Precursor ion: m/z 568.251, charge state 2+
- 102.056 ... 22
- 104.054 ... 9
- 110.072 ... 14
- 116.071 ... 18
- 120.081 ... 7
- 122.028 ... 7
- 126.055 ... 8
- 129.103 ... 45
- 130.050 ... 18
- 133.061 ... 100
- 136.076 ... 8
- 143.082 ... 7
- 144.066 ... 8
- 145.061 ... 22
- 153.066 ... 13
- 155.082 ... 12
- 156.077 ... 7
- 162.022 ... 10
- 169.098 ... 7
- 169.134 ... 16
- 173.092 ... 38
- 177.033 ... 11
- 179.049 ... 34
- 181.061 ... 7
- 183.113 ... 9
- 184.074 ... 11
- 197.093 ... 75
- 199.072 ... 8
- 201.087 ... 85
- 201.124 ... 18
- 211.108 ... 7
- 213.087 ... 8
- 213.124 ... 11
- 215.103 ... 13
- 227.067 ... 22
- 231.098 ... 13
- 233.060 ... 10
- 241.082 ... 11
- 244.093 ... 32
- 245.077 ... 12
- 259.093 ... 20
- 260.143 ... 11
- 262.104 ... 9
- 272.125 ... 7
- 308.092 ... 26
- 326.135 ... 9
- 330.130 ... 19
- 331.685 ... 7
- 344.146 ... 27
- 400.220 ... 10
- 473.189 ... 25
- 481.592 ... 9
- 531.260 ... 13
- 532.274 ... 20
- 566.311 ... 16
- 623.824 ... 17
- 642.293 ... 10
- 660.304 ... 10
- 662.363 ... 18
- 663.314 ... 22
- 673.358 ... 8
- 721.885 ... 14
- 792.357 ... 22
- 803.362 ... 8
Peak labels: {"imm. E": 102.056, "imm. M": 104.054, "a1+": 116.071, "y1+": 133.061, "b1+": 144.066, "b2-H2O+": 197.093, "b2+": 215.103, "y2-H2O+": 244.093, "y2-NH3+": 245.077, "y2+": 262.104, "internal AAE": 272.125, "b3-H2O+": 326.135, "internal AEE": 330.130, "b3+": 344.146, "internal KAAE": 400.220, "b4+": 473.189, "y5+": 532.274, "y6+": 663.314, "y7+": 792.357, "b7+": 803.362}
Proposed peptides:
  (+42.01)-TAEEMKAAEN | 99%
Source protein: Peptidyl-prolyl cis-trans isomerase FKBP4 (Fkbp4, P30416)
Protein positions: 2-11
Observed mass: 1134.487 Da

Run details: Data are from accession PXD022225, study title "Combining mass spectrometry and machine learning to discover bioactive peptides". Species of origin: Mus musculus. Experimental condition: material: liver; strain: C57BL/KS; genotype: Lepr db/+; health: lean control; time: age 15 weeks. Note that the peptides were measured with no protease digestion. Peptides were fragmented with HCD.